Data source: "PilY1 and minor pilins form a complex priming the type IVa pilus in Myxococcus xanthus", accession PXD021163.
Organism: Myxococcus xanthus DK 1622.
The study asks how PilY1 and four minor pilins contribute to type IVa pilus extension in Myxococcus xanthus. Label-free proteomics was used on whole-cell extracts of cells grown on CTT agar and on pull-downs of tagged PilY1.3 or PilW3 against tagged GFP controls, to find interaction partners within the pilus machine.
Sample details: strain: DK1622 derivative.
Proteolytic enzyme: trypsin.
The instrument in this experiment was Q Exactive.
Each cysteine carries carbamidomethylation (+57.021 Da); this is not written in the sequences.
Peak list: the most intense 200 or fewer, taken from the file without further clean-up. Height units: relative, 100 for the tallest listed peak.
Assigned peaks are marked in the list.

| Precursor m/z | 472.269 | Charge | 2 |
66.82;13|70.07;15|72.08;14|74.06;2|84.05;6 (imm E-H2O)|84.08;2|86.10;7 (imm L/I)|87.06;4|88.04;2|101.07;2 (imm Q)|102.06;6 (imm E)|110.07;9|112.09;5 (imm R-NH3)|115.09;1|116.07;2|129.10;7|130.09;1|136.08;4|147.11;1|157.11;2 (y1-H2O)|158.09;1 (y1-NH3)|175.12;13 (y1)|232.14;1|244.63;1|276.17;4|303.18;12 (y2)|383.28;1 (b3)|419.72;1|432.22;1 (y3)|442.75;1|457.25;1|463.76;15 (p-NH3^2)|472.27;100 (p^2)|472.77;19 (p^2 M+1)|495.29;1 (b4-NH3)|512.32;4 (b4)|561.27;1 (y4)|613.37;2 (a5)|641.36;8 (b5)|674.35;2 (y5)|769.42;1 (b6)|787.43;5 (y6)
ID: RILEEQR - very strong
Modified residues: none; Theoretical neutral mass: 942.5247 Da; Explained intensity: 71%; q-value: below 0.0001; Organism: Myxococcus xanthus; Precursor neutral mass: 942.523 Da